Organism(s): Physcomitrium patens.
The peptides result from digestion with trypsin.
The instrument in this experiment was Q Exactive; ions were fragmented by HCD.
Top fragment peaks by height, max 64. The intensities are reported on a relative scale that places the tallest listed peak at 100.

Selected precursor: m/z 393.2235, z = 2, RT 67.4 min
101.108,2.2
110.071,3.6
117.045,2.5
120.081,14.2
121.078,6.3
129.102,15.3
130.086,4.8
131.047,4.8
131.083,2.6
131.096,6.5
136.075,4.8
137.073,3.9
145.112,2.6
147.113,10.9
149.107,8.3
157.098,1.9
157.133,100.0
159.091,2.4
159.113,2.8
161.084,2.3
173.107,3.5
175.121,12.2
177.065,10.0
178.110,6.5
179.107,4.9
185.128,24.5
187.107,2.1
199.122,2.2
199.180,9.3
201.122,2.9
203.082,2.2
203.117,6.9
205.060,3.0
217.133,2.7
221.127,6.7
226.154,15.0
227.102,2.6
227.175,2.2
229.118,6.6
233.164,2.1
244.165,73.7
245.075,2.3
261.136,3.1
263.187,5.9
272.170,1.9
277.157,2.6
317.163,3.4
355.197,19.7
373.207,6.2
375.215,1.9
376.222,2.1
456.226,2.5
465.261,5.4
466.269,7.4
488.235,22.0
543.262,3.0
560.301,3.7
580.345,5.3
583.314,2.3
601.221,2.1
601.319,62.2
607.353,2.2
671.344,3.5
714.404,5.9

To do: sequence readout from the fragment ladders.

Since the precursor at m/z 393.2235 has charge 2+, its neutral mass is 784.432 Da.

y series, C-terminal end first, starting from the mass of water plus a proton (19.018):
y1 147.113: +128.095 = K
y2 244.165: +97.052 = P
y3 373.207: +129.042 = E
y4 488.235: +115.028 = D
y5 601.319: +113.084 = L/I
y6 714.404: +113.085 = L/I
Subtracting the last y ion from MH+: 71.04 = A

Answer: the peptide is ALLDEPK, with calculated mass 784.433 Da. Note that the steps do not separate L from I.

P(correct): 99%
Fragment ions: [(157.133, "a2"), (244.165, "y2"), (601.319, "y5"), (185.128, "b2"), (488.235, "y4"), (355.197, "y3-H2O"), (129.102, "y1-H2O"), (226.154, "y2-H2O"), (147.113, "y1"), (199.180, "int. LL-CO"), (229.118, "int. LD"), (373.207, "y3"), (714.404, "y6"), (130.086, "y1-NH3"), (201.122, "int. LD-CO"), (227.102, "int. EP"), (583.314, "y5-H2O"), (245.075, "int. DE"), (101.108, "K immonium"), (227.175, "int. LL")]